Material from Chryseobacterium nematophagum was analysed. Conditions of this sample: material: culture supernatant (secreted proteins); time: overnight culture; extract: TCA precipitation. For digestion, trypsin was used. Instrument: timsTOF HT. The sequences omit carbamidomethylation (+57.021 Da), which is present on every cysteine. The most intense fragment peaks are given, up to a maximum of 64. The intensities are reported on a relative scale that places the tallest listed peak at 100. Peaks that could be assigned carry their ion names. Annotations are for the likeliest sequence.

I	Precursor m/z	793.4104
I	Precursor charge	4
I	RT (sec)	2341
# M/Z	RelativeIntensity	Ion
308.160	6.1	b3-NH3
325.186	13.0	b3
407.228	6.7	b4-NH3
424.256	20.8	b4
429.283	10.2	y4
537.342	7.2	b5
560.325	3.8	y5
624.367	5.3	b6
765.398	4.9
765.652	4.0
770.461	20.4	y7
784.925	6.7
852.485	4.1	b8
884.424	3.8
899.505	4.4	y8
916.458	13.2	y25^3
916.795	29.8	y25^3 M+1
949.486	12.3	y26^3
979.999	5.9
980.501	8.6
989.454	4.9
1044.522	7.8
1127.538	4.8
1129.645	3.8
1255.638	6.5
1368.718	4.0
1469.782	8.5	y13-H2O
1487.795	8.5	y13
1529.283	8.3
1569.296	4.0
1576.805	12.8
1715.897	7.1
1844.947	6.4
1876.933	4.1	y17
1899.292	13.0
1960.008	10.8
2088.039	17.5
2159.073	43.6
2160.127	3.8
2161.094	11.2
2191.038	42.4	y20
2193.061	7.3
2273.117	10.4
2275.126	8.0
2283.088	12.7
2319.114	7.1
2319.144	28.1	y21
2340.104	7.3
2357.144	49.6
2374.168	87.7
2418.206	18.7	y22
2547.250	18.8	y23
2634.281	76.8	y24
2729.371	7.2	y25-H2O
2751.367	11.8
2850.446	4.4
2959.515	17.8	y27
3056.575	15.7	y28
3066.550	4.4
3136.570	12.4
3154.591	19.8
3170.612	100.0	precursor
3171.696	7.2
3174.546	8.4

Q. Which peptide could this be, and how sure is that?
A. {"NPLVISEVKPGCGCTAPDFTKEPIMPGKK": 0.99}
Likely also present: TNAENEFVTIKKDVDGAYMTK (3+), giving 884.424 y8 | 1127.538 y10 | 1255.638 y11 | 1368.718 y12 | 1715.897 y15 | 1844.947 y16 | 2088.039 y18 | 2159.073 y19 | 2273.117 y20